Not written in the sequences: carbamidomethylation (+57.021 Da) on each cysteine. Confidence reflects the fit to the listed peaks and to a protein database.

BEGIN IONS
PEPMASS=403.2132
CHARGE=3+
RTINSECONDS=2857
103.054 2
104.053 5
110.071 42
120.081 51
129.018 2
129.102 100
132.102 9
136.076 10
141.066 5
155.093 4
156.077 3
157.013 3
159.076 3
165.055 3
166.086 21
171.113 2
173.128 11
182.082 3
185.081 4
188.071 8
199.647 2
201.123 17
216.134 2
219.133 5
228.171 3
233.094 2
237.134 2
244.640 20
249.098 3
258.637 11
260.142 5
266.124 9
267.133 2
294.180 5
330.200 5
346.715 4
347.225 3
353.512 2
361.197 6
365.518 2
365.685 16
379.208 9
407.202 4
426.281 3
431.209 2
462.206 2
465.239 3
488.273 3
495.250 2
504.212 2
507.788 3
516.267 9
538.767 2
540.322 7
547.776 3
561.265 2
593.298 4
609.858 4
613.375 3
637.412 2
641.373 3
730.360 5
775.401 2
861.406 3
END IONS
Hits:
1) HQLHVDMKSL (prob. 99%)
Modified residues: none
Precursor mass error: -0.1 ppm
Matched intensity: 34%
Protein: Plectin (PLEC, Q15149)
Protein positions: 1021-1030
Organism: Homo sapiens
Order taken from the database: H1-Q2
Interpreted peaks: 104.053 -> imm M, 110.071 -> imm H, 132.102 -> y1, 201.123 -> y2-H2O, 219.133 -> y2, 249.098 -> b2-NH3, 258.637 -> b4^2, 266.124 -> b2, 330.200 -> y3-NH3, 347.225 -> y3, 361.197 -> b3-H2O, 365.685 -> b6^2, 379.208 -> b3, 431.209 -> b7^2, 488.273 -> a4, 495.250 -> b8^2, 516.267 -> b4, 538.767 -> b9^2, 593.298 -> y5, 730.360 -> b6, 861.406 -> b7

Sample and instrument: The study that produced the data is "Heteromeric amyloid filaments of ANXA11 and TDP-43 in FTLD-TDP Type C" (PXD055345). The sample was taken from Homo sapiens. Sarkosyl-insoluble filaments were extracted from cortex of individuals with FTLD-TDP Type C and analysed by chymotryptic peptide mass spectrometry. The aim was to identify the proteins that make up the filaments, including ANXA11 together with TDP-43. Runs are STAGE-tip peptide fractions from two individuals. Sarkosyl-insoluble filaments, HFIP disassembly, urea, reduction/alkylation, chymotrypsin digestion, STAGE-tip fractionation (5-60% MeCN), nanoLC C18, Q Exactive Plus, DDA top15. Experimental condition: material: prefrontal cortex, sarkosyl-insoluble filament extract; clinical group: FTLD-TDP type C; extract: sarkosyl-insoluble, chymotrypsin digest; fraction: 4. Enzyme used for proteolysis: chymotrypsin. Spectra were recorded on Q Exactive Plus using HCD fragmentation.